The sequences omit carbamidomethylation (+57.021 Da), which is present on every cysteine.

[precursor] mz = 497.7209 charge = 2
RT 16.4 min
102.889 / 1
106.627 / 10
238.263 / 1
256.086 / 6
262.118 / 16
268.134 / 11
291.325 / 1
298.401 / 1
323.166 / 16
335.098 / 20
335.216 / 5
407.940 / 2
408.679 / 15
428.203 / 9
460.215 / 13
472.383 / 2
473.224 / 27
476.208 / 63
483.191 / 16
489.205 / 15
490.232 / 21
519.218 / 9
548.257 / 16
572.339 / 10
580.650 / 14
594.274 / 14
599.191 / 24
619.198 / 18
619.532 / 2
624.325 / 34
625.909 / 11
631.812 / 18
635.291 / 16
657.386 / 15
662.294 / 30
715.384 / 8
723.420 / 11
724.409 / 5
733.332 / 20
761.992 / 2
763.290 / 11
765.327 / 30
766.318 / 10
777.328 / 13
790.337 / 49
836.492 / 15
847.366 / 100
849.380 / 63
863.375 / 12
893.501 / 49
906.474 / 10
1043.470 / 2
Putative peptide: FGGAWEGDR
Match probability: 0.99
Runners-up: nothing close
Mods: none
Chemical formula: C44H59N13O14
Calculated monoisotopic mass: 993.4304 Da
Error: -3.2 ppm
Matched intensity: 32%
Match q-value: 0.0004
From protein: Maintenance of mitochondrial morphology protein 1 (MMM1, A0A9W4UEX6)
Taxon: Periconia digitata
Observed mass: 993.427 Da
Order not shown by the fragments: E6-R9
Matched peaks:
102.889 / 1 "none"
106.627 / 10 "none"
238.263 / 1 "none"
256.086 / 6 "none"
262.118 / 16 "b3"
268.134 / 11 "none"
291.325 / 1 "none"
298.401 / 1 "none"
323.166 / 16 "none"
335.098 / 20 "none"
335.216 / 5 "none"
407.940 / 2 "none"
408.679 / 15 "none"
428.203 / 9 "none"
460.215 / 13 "none"
472.383 / 2 "none"
473.224 / 27 "none"
476.208 / 63 "y4"
483.191 / 16 "none"
489.205 / 15 "p-NH3 2+"
490.232 / 21 "none"
519.218 / 9 "none"
548.257 / 16 "none"
572.339 / 10 "none"
580.650 / 14 "none"
594.274 / 14 "none"
599.191 / 24 "none"
619.198 / 18 "none"
619.532 / 2 "none"
624.325 / 34 "none"
625.909 / 11 "none"
631.812 / 18 "none"
635.291 / 16 "none"
657.386 / 15 "none"
662.294 / 30 "y5"
715.384 / 8 "none"
723.420 / 11 "none"
724.409 / 5 "none"
733.332 / 20 "y6"
761.992 / 2 "none"
763.290 / 11 "none"
765.327 / 30 "none"
766.318 / 10 "none"
777.328 / 13 "none"
790.337 / 49 "y7"
836.492 / 15 "none"
847.366 / 100 "y8"
849.380 / 63 "none"
863.375 / 12 "none"
893.501 / 49 "none"
906.474 / 10 "none"
1043.470 / 2 "none"

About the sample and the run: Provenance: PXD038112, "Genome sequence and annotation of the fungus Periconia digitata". The sample is from Periconia digitata. The sample: strain: Y3 (CNCM I-4278); material: mycelium. Digestion enzyme: trypsin. Instrument of acquisition: timsTOF Pro.